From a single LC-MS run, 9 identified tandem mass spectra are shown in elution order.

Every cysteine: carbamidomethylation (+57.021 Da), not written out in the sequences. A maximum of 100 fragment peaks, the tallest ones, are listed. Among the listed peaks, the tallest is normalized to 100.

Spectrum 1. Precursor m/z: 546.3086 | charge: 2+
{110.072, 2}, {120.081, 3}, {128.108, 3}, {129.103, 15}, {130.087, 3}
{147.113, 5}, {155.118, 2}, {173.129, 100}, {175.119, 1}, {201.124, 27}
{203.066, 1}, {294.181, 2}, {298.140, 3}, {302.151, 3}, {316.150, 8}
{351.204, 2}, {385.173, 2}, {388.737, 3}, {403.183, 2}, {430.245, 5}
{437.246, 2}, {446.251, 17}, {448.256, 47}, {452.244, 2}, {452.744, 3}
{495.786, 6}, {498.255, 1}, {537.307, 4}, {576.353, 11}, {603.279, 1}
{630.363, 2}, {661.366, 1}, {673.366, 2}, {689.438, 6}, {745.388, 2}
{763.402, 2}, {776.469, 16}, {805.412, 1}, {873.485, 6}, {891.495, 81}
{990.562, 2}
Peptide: TVDSLKPGFK 99%
Matched intensity: 94%
Cleavages seen: 9 of 9
Annotation:
ion	m/z
immonium F	120.081
y1-H2O+	129.103
y1-NH3+	130.087
y1+	147.113
a2+	173.129
b2+	201.124
internal-DS	203.066
y2+	294.181
b3-H2O+	298.140
internal-PGF	302.151
b3+	316.150
y3+	351.204
b4-H2O+	385.173
y7++	388.737
b4+	403.183
y4-H2O+	430.245
y8-H2O++	437.246
y8++	446.251
y4+	448.256
y9++	495.786
b5-H2O+	498.255
precursor-H2O++	537.307
y5+	576.353
y6+	689.438
y7+	776.469
y8-H2O+	873.485
y8+	891.495
y9+	990.562

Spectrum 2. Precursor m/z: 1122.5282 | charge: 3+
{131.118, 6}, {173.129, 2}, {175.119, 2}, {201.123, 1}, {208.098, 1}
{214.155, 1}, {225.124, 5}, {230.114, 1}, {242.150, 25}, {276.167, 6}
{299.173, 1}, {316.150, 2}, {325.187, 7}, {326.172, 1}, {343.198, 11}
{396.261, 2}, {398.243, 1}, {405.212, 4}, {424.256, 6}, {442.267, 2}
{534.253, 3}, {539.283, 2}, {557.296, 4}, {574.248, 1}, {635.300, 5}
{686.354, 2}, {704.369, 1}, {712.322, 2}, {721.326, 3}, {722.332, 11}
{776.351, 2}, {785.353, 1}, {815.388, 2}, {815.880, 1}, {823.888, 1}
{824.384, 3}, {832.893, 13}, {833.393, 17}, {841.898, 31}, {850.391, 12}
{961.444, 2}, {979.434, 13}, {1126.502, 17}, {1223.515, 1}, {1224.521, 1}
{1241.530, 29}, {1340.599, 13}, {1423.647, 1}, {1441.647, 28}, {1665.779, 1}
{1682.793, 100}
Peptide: [-17.0265]-QYLSCSEKWYQARLQTVDFEQSTEETR 90%
Matched intensity: 86%
Cleavages seen: 13 of 26
Annotation:
ion	m/z
internal-LS-CO	173.129
y1+	175.119
internal-LS	201.123
internal-LQ-CO	214.155
internal-QT	230.114
internal-LQ	242.150
y2+	276.167
internal-TVD	316.150
internal-LQT-H2O	325.187
internal-LQT	343.198
y3+	405.212
internal-LQTV	442.267
y4+	534.253
b9-H2O++	574.248
y5+	635.300
y12-H2O++	712.322
y12++	721.326
y6+	722.332
y13-H2O++	776.351
y13++	785.353
y14-H2O++	832.893
y14-H2O++ iso1	833.393
y14++	841.898
y7+	850.391
y9+	1126.502
y10-H2O+	1223.515
y10-H2O+ iso1	1224.521
y10+	1241.530
y11+	1340.599
y12-H2O+	1423.647
y12+	1441.647
y14+	1682.793

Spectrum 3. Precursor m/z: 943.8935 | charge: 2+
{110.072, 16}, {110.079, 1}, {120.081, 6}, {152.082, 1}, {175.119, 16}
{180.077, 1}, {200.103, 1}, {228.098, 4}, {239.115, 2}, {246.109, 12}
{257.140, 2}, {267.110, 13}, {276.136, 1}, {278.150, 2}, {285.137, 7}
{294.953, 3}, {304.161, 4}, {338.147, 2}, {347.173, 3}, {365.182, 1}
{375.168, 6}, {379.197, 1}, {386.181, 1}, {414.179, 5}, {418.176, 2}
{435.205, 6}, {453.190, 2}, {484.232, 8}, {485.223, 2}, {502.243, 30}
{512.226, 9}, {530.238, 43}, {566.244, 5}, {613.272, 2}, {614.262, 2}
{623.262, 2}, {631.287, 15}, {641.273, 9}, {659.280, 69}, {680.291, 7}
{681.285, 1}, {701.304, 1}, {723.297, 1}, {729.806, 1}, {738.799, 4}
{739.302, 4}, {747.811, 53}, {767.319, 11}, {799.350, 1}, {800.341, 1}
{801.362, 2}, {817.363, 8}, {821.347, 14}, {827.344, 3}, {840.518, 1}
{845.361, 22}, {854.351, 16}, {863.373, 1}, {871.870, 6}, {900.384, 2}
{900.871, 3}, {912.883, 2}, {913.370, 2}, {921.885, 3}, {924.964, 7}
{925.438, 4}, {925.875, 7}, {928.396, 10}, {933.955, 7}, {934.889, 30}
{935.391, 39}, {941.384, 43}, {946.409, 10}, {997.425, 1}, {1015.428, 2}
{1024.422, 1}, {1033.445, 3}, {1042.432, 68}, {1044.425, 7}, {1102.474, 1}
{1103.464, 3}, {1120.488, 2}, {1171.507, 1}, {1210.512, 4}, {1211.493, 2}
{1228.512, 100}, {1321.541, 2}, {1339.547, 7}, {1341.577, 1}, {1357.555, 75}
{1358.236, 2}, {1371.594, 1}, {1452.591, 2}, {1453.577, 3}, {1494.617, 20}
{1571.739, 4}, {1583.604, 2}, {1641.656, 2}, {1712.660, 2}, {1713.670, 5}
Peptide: SGTFHEWTSSSNMMER 99%
Matched intensity: 88%
Cleavages seen: 15 of 15
Annotation:
ion	m/z
immonium H	110.072
immonium F	120.081
y1+	175.119
b3-H2O+	228.098
internal-HE-CO	239.115
b3+	246.109
internal-FH-CO	257.140
internal-HE	267.110
internal-FH	285.137
y2+	304.161
b4-H2O+	375.168
internal-TFH	386.181
internal-FHE	414.179
y3-NH3+	418.176
y3+	435.205
internal-HEW	453.190
a5+	502.243
b5-H2O+	512.226
b5+	530.238
y4+	566.244
a6+	631.287
b6-H2O+	641.273
b6+	659.280
y5+	680.291
y12-H2O++	738.799
y12-NH3++	739.302
y12++	747.811
y6+	767.319
a7+	817.363
y13++	821.347
b7-H2O+	827.344
b7+	845.361
y7+	854.351
y14++	871.870
y15++	900.384
b8-H2O+	928.396
precursor-H2O++	934.889
precursor-NH3++	935.391
y8+	941.384
b8+	946.409
b9-H2O+	1015.428
y9-H2O+	1024.422
b9+	1033.445
y9+	1042.432
y10-H2O+	1210.512
y10-NH3+	1211.493
y10+	1228.512
b12+	1321.541
y11-H2O+	1339.547
y11+	1357.555
b13+	1452.591
y12+	1494.617
b15+	1712.660

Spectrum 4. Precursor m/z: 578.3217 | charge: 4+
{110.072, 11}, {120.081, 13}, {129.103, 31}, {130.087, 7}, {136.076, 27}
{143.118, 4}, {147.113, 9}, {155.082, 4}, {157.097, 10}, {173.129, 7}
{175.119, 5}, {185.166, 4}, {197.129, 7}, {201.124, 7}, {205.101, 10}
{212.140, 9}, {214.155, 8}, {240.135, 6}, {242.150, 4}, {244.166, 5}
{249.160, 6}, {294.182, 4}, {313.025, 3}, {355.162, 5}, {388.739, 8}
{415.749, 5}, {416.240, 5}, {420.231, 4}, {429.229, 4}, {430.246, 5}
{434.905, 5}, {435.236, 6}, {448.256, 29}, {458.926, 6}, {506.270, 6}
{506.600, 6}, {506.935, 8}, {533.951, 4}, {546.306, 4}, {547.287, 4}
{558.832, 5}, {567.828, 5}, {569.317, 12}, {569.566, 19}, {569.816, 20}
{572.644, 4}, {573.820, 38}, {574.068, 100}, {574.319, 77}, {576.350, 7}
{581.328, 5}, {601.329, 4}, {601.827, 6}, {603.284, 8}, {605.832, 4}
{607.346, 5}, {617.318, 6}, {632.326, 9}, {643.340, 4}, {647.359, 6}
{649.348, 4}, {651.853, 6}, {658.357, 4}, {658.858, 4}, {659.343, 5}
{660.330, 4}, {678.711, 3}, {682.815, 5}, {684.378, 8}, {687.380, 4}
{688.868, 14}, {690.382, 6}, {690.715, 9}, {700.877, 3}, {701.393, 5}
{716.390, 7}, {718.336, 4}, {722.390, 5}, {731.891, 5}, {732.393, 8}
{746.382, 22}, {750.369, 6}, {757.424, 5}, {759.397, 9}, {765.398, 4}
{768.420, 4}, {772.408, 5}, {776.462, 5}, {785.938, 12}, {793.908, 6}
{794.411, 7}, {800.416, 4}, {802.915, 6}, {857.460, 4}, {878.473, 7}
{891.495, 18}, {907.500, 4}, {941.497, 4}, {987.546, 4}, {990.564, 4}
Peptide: QLEKVLHFSHTVDSLKPGFK 99%
Matched intensity: 54%
Cleavages seen: 13 of 19
Annotation:
ion	m/z
immonium H	110.072
immonium F	120.081
y1-H2O+	129.103
y1-NH3+	130.087
y1+	147.113
a2+	214.155
b2+	242.150
y2+	294.182
y7++	388.739
b7-H2O++	415.749
b7-NH3++	416.240
y4-H2O+	430.246
y4+	448.256
y14+++	533.951
y10++	546.306
precursor-H2O++++	573.820
precursor-NH3++++	574.068
precursor-NH3++++ iso1	574.319
y5+	576.350
b5-NH3+	581.328
b10-H2O++	601.329
b10-NH3++	601.827
y11-H2O++	605.832
y17+++	647.359
y12-H2O++	649.348
b11-H2O++	651.853
y12++	658.357
y12++ iso1	658.858
y18+++	690.382
y18+++ iso1	690.715
b12-H2O++	701.393
y13++	731.891
y13++ iso1	732.393
b13-NH3++	759.397
y7+	776.462
y14++	800.416
b14-NH3++	802.915
y8+	891.495
y9+	990.564

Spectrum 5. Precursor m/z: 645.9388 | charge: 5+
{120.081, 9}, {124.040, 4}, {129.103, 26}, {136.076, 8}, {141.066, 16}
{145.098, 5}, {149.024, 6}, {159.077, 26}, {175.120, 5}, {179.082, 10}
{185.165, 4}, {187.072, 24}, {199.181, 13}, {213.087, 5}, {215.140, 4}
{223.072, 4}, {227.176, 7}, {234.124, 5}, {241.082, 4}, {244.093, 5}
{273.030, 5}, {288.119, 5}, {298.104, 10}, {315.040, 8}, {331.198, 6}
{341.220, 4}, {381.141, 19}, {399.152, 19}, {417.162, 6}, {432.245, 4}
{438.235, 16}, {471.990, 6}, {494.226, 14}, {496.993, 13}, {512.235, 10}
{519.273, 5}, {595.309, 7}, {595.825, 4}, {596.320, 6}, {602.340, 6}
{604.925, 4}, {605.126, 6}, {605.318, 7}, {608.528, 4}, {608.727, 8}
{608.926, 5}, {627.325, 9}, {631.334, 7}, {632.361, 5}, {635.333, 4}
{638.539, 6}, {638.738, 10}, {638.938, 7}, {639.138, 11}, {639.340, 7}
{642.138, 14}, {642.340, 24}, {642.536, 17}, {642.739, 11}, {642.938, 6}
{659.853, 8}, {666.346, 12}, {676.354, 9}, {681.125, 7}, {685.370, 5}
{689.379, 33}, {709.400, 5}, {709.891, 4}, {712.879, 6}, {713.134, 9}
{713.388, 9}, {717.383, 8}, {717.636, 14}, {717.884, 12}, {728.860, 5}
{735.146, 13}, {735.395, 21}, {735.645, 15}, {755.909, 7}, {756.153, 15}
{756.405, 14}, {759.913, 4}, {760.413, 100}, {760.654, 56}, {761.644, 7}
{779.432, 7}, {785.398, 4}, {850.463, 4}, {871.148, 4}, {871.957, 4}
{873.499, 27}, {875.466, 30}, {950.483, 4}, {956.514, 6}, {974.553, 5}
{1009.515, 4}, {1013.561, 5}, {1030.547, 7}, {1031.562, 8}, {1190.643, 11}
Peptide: GETAEQLEKVLHFSHTVDSLKPGFKDSPK at M+1 90%
Matched intensity: 34%
Cleavages seen: 10 of 28
Annotation:
ion	m/z
immonium F	120.081
y1-H2O+	129.103
a2+	159.077
b2+	187.072
b3+	288.119
y3+	331.198
y8++	438.235
y11++	602.340
y27^5	608.528
y27^5 iso1	608.727
y27^5 iso2	608.926
precursor-H2O^5	642.138
precursor-NH3^5	642.340
precursor-NH3^5 iso1	642.536
precursor-NH3^5 iso2	642.739
precursor-NH3^5 iso3	642.938
y12++	659.853
y18+++	676.354
y14++	759.913
y14++ iso1	760.413
b14++	785.398
y16++	871.957
y8+	875.466

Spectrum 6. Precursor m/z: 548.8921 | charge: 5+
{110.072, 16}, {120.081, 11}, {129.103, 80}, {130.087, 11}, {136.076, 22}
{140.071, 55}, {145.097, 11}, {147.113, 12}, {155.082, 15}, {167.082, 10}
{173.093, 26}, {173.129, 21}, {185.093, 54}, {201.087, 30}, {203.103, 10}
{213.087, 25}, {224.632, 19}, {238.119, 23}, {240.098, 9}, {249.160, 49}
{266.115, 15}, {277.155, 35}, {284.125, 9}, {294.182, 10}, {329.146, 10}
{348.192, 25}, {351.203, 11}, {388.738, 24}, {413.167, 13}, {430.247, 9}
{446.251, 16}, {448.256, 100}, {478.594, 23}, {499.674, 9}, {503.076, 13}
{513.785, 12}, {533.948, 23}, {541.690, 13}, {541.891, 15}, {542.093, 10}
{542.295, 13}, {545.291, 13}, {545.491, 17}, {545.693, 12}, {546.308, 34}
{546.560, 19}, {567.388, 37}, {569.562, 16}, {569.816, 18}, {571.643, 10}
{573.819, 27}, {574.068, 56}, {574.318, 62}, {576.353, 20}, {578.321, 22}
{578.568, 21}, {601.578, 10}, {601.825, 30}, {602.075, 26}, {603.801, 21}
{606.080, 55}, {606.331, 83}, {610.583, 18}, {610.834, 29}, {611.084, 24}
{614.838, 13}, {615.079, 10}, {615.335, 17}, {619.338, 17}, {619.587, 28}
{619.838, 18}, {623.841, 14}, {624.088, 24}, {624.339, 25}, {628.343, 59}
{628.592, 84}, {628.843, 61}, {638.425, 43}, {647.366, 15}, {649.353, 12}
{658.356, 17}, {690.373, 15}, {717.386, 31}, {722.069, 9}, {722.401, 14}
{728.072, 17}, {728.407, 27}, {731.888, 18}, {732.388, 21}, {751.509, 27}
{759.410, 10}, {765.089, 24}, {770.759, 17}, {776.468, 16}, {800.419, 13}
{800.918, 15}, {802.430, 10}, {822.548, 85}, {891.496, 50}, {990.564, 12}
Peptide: ETAEQLEKVLHFSHTVDSLKPGFK 99%
Matched intensity: 37%
Cleavages seen: 18 of 23
Annotation:
ion	m/z
immonium H	110.072
immonium F	120.081
y1-H2O+	129.103
y1-NH3+	130.087
y1+	147.113
a2+	203.103
b2-H2O+	213.087
y4++	224.632
y2-NH3+	277.155
b3-H2O+	284.125
y2+	294.182
internal-AEQ	329.146
y3+	351.203
y7++	388.738
b4-H2O+	413.167
y4-H2O+	430.247
y8++	446.251
y4+	448.256
y14+++	533.948
precursor-H2O^5	545.291
precursor-NH3^5	545.491
precursor-NH3^5 iso1	545.693
y10++	546.308
y15+++	571.643
y5+	576.353
y11-NH3++	606.331
y11++	614.838
y11++ iso1	615.335
y17+++	647.366
y12-H2O++	649.353
y12++	658.356
y18+++	690.373
y19+++	728.072
y19+++ iso1	728.407
y13++	731.888
y13++ iso1	732.388
y20+++	770.759
y7+	776.468
y14++	800.419
y14++ iso1	800.918
y8+	891.496
y9+	990.564

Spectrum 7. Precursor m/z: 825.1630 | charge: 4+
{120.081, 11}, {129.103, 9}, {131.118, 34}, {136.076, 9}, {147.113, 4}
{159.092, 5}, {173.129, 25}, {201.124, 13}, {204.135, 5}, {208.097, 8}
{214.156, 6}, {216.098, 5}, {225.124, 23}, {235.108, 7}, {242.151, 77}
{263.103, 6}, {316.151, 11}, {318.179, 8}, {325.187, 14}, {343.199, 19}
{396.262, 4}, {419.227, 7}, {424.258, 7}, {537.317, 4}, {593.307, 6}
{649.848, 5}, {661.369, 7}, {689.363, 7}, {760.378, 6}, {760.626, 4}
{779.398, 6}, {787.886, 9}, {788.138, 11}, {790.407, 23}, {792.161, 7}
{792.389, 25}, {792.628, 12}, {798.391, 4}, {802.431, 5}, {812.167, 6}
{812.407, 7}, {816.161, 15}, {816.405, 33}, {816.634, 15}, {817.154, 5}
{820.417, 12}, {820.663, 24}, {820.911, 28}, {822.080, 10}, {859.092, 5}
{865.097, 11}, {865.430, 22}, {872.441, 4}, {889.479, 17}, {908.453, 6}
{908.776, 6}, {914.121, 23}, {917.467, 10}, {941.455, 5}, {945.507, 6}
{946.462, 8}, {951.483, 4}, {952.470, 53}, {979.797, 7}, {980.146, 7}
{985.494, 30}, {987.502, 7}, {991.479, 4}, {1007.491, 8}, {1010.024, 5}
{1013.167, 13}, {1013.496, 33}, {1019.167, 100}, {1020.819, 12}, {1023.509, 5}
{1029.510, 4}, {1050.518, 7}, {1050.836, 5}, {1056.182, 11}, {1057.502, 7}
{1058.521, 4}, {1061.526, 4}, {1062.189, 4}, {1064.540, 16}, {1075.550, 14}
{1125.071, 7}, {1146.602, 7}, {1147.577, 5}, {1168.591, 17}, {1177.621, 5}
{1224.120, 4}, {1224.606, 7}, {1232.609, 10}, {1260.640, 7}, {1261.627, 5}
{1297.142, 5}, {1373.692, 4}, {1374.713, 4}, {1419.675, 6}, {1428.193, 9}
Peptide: LQTVDFEQSTEETRKMINAWVENKTNGK at M+1 90%
Matched intensity: 61%
Cleavages seen: 20 of 27
Annotation:
ion	m/z
immonium F	120.081
y1-H2O+	129.103
y1+	147.113
immonium W	159.092
internal-TV-CO	173.129
internal-TV	201.124
y2+	204.135
a2+	214.156
internal-QS	216.098
b2-NH3+	225.124
internal-DF-CO	235.108
b2+	242.151
internal-DF	263.103
internal-TVD	316.151
y3+	318.179
b3-H2O+	325.187
b3+	343.199
y4+	419.227
b4-H2O+	424.258
y6+	661.369
y20+++	779.398
y7+	790.407
precursor-H2O++++	820.417
precursor-NH3++++	820.663
precursor-NH3++++ iso1	820.911
y21+++	822.080
y22+++	865.097
y22+++ iso1	865.430
y8-NH3+	872.441
y8+	889.479
y23+++	914.121
y16++	945.507
y24+++	952.470
y25+++	985.494
y17++	1010.024
y26+++	1019.167
b27+++	1050.836
y9-NH3+	1058.521
y9+	1075.550
y19++	1125.071
y10+	1146.602
y20++	1168.591
y21-NH3++	1224.120
y21++	1232.609
y11+	1260.640
y22++	1297.142
y24-NH3++	1419.675
y24++	1428.193

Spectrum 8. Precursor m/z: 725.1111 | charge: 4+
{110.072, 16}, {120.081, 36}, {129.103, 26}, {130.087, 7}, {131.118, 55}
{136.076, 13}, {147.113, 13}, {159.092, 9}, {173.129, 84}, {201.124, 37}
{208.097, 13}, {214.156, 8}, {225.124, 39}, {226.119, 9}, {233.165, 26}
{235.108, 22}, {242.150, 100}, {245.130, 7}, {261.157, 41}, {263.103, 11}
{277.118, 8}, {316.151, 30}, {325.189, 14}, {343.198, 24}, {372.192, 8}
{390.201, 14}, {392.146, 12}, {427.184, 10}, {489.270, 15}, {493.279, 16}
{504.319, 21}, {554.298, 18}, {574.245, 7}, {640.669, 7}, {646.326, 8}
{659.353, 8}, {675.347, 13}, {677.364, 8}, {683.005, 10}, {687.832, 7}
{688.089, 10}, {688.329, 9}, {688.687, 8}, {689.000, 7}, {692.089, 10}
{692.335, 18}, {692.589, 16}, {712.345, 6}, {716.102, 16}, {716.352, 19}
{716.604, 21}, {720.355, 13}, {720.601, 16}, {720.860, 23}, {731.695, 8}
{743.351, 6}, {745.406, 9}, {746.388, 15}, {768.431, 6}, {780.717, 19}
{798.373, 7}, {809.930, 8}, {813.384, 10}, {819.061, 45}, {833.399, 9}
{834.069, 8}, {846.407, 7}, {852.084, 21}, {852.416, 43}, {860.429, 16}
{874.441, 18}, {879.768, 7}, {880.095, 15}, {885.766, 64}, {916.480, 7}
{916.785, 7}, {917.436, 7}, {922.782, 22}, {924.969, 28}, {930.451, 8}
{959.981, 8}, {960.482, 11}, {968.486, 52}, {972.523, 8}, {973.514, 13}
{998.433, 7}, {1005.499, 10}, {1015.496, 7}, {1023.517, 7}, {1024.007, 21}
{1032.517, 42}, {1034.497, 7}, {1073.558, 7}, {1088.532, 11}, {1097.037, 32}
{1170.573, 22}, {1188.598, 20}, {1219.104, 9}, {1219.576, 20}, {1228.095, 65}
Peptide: LQTVDFEQSTEETRKMINAWVENK at M+1 90%
Matched intensity: 67%
Cleavages seen: 19 of 23
Annotation:
ion	m/z
immonium F	120.081
y1-H2O+	129.103
y1-NH3+	130.087
y1+	147.113
immonium W	159.092
internal-TV-CO	173.129
internal-TV	201.124
a2+	214.156
b2-NH3+	225.124
internal-DF-CO	235.108
b2+	242.150
y2+	261.157
internal-DF	263.103
internal-FE	277.118
internal-TVD	316.151
b3-H2O+	325.189
b3+	343.198
y3-H2O+	372.192
y3+	390.201
internal-DFE	392.146
y4+	489.270
y5+	675.347
y17+++	688.687
precursor-H2O++++	720.355
precursor-NH3++++	720.601
y18+++	731.695
y12++	745.406
y6+	746.388
y19+++	780.717
y13++	809.930
y20+++	819.061
b7+	833.399
y21+++	852.084
y21+++ iso1	852.416
y7+	860.429
y14++	874.441
y22+++	885.766
b23+++	917.436
y15++	924.969
y16-NH3++	959.981
y16-NH3++ iso1	960.482
y16++	968.486
y8+	973.514
y17-H2O++	1023.517
y17-NH3++	1024.007
y17++	1032.517
y18-NH3++	1088.532
y18++	1097.037
y19++	1170.573
y20-NH3++	1219.576
y20++	1228.095

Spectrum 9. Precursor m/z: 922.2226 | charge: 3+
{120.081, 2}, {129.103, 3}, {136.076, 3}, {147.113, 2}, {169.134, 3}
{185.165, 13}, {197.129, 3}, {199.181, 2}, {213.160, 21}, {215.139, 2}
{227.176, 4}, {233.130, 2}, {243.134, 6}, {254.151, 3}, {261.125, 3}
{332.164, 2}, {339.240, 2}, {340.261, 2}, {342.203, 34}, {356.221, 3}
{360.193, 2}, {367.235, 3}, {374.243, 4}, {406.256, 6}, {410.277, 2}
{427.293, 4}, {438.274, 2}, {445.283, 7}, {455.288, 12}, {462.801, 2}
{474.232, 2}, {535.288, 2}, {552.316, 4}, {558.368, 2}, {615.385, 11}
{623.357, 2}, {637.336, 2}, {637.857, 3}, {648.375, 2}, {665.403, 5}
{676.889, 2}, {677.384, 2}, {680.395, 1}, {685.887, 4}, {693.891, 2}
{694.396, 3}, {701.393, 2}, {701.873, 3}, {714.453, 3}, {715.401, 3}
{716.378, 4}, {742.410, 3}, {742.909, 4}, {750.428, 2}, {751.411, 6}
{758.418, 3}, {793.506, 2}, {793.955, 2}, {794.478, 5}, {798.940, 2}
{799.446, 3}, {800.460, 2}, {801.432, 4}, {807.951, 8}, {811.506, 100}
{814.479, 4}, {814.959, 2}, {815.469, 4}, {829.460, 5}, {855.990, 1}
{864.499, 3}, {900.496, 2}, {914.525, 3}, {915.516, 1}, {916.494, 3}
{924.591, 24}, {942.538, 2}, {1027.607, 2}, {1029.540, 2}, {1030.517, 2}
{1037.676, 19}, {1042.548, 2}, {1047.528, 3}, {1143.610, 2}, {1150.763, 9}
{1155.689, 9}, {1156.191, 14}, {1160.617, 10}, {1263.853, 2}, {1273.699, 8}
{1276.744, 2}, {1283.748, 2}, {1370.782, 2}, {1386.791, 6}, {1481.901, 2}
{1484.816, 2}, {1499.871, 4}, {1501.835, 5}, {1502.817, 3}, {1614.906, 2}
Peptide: VLELPYVNNKLSMIILLPVGIANLK 99%
Matched intensity: 78%
Cleavages seen: 19 of 24
Annotation:
ion	m/z
y1-H2O+	129.103
immonium Y	136.076
y1+	147.113
internal-PV-CO	169.134
a2+	185.165
internal-PV	197.129
internal-II-CO	199.181
b2+	213.160
internal-LE-CO	215.139
internal-II	227.176
internal-PY-CO	233.130
internal-LE	243.134
internal-PVG	254.151
internal-PY	261.125
internal-LSM	332.164
internal-IIL	340.261
b3+	342.203
internal-LEL	356.221
internal-PYV	360.193
internal-LPVG	367.235
y3+	374.243
y8++	406.256
a4+	427.293
internal-PVGIA	438.274
y4+	445.283
b4+	455.288
y9++	462.801
internal-PVGIAN	552.316
y5+	558.368
y6+	615.385
b12-H2O++	676.889
b12-NH3++	677.384
b12++	685.887
y7+	714.453
b6+	715.401
internal-PYVNNK	716.378
b13-H2O++	742.410
b13-NH3++	742.909
b13++	751.411
y8-NH3+	794.478
b14-H2O++	798.940
b14-NH3++	799.446
b14++	807.951
y8+	811.506
b7+	814.479
b15-NH3++	855.990
b15++	864.499
y9+	924.591
y10+	1037.676
b9+	1042.548
y11+	1150.763
y21++	1155.689
y21++ iso1	1156.191
y12+	1263.853
y23++	1276.744
b11+	1283.748
b12+	1370.782
y14+	1481.901
b13+	1501.835
b14+	1614.906

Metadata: The sample material stems from Homo sapiens. The experiment used HCD for fragmentation.